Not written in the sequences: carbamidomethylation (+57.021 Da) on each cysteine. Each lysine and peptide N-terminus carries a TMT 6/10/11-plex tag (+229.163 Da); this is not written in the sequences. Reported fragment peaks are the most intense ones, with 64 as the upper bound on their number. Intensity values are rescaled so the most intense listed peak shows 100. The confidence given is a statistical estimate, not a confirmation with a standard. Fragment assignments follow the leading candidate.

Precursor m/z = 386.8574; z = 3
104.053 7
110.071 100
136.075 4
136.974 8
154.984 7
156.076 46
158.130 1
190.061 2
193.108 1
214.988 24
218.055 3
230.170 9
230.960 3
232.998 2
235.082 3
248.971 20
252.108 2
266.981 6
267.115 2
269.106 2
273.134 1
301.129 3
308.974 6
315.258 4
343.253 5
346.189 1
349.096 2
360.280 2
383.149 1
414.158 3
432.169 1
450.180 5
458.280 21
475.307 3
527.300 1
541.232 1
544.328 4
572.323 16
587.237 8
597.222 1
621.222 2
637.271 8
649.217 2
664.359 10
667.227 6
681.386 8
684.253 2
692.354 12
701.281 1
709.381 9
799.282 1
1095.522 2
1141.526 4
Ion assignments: 156.08 = y1 +H; 450.18 = y3 +MY; 587.24 = y4 +H; 701.28 = y5 +N; 343.25 = b1 +I; 458.28 = b2 +D; 572.32 = b3 +N; 709.38 = b4 +H; 301.13 = y2-H2O; 432.17 = y3-H2O; 684.25 = y5-NH3; 799.28 = y6-NH3; 692.35 = b4-NH3; 346.19 = b4-H2O^2+; 315.26 = a1; 544.33 = a3; 681.39 = a4; 252.11 = internal-NH; 269.11 = internal-HM; 383.15 = internal-NHM; 104.05 = immonium M; 110.07 = immonium H; 136.08 = immonium Y; 230.17 = intact tag
Peptide matches:
1) IDNHMYH: 98%
Modifications: only the fixed ones | Formula: C48[13C]4H76N13[15N]O14S | Monoisotopic mass: 1157.5491 Da | Precursor mass error: +1.1 ppm | Share of listed intensity explained: 67% | Bonds covered: 5 of 6 | From protein: Ribosomal protein L19 (NEMVEDRAFT_v1g248539, A7T1P0) | Observed mass: 1157.550 Da | Termini: one end was not made by the enzyme | Order taken from the database: M5-Y6

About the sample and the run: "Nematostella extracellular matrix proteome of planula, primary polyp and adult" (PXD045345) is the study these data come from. Taxonomy: Nematostella vectensis. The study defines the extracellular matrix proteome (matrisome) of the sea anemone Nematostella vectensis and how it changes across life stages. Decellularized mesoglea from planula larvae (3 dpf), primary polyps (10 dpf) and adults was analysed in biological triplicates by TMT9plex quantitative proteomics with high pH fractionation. Sample conditions: material: decellularized mesoglea (extracellular matrix). Proteins were digested with trypsin. Spectra were acquired on Q Exactive.